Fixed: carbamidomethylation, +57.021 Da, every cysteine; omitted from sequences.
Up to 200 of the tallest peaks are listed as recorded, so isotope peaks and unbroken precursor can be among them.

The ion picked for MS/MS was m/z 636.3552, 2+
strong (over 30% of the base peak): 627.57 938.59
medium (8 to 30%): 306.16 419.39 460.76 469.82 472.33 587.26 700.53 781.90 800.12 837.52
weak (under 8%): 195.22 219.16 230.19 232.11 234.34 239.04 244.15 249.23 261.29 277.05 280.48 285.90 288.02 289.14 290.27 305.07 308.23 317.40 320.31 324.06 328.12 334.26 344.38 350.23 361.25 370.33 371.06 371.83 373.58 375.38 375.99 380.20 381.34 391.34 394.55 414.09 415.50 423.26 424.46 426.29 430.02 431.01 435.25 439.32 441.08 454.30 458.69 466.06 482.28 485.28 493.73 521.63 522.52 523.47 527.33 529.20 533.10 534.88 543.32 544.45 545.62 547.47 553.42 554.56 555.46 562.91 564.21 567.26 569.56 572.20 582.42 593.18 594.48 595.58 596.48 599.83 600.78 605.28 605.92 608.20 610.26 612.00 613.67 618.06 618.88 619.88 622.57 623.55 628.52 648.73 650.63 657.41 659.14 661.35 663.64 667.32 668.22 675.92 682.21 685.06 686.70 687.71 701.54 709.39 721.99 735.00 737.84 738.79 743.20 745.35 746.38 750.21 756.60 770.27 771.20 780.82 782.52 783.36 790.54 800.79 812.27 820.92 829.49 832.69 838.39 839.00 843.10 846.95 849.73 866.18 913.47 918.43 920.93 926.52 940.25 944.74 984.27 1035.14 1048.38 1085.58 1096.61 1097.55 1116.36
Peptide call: WFTHIDALLR [0.99]
Modified residues: none
Calculated mass: 1270.6822 Da
Bond coverage: 6 of 9
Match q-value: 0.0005
Precursor neutral mass: 1270.696 Da
Residues whose order the peaks leave open: W1-F2, A7-L9
Peak assignments:
a2 306.16
b2 334.26
y7++ 419.39
b3 435.25
y8-H2O++ 460.76
y8++ 469.82
y4 472.33
b4 572.20
y5 587.26
precursor-H2O++ 627.57
b5-H2O 667.32
b5-H2O 13C 668.22
y6 700.53
y6 13C 701.54
b6 800.12
y7 837.52
y7 13C 838.39
y8 938.59
b9 1097.55

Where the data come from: The sample comes from Oryza sativa. Sample conditions: material: undifferentiated cultured cells; extract: tryptic digest; fraction: IEF fraction 5. Proteins were digested with trypsin. Which instrument? LTQ Orbitrap. Fragments were measured at unit resolution, so match them within 0.5 m/z.